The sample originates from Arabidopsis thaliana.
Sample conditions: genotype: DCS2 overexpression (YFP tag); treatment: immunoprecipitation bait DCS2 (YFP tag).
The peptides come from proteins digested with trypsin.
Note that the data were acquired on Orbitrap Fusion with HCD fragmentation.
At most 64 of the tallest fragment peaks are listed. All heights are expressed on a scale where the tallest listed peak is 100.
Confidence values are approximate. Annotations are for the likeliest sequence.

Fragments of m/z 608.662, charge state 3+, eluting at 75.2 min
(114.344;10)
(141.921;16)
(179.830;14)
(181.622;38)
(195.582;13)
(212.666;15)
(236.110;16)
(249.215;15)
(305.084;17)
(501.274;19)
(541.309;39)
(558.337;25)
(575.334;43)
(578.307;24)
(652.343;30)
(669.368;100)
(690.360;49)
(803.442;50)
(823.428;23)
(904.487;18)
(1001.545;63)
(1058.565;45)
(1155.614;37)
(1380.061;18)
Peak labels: 575.334: y4; 690.360: y5; 803.442: y6; 904.487: y7; 1001.545: y8; 501.274: y8²⁺; 1058.565: y9; 1155.614: y10; 578.307: y10²⁺; 541.309: b6; 669.368: b7; 652.343: b7-NH3
Interpretation: KGVQGAQPGPTLDWLTR (65%); alternatively KGVQGAQPGPTLDWITR (30%)
Mass alone cannot separate the I and L versions.